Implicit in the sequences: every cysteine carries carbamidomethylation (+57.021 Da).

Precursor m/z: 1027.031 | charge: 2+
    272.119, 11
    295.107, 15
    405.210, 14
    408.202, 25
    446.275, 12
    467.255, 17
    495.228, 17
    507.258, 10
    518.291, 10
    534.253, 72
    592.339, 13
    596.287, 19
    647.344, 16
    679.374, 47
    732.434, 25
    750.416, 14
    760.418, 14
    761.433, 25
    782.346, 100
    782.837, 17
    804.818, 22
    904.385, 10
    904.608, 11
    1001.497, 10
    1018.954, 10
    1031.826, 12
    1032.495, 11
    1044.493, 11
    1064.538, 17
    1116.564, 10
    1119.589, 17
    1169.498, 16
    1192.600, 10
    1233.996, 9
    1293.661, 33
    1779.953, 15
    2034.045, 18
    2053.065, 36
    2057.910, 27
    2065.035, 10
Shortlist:
#1 LYQELLTQEGQASFQGLK [0.99]
Theoretical neutral mass: 2052.0528 Da | Backbone bonds with an ion: 9 of 17 | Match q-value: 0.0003 | From protein: Apolipoprotein B-100 (APOB, P04114) | Protein positions: 4151-4168 | Protein's organism: Homo sapiens | Precursor neutral mass: 2052.047 Da | Peptide ends: one end was not made by the enzyme | Order not shown by the fragments: L1-Q3, E9-Q11, F14-K18
Fragment matches:
    272.119, 11 n/a
    295.107, 15 n/a
    405.210, 14 b3
    408.202, 25 n/a
    446.275, 12 n/a
    467.255, 17 n/a
    495.228, 17 n/a
    507.258, 10 n/a
    518.291, 10 n/a
    534.253, 72 b4
    592.339, 13 y5
    596.287, 19 n/a
    647.344, 16 b5
    679.374, 47 y6
    732.434, 25 n/a
    750.416, 14 y7
    760.418, 14 b6
    761.433, 25 n/a
    782.346, 100 n/a
    782.837, 17 n/a
    804.818, 22 n/a
    904.385, 10 n/a
    904.608, 11 n/a
    1001.497, 10 n/a
    1018.954, 10 n/a
    1031.826, 12 n/a
    1032.495, 11 n/a
    1044.493, 11 n/a
    1064.538, 17 y10
    1116.564, 10 n/a
    1119.589, 17 n/a
    1169.498, 16 n/a
    1192.600, 10 y11
    1233.996, 9 n/a
    1293.661, 33 y12
    1779.953, 15 n/a
    2034.045, 18 n/a
    2053.065, 36 parent
    2057.910, 27 n/a
    2065.035, 10 n/a

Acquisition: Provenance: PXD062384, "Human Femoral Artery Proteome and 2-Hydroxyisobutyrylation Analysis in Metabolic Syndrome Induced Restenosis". Sampled organism(s): Homo sapiens. Digestion: trypsin. The measurements were made on timsTOF Pro. Multiply charged fragments may be listed at their singly charged m/z, since the data were charge-deconvoluted.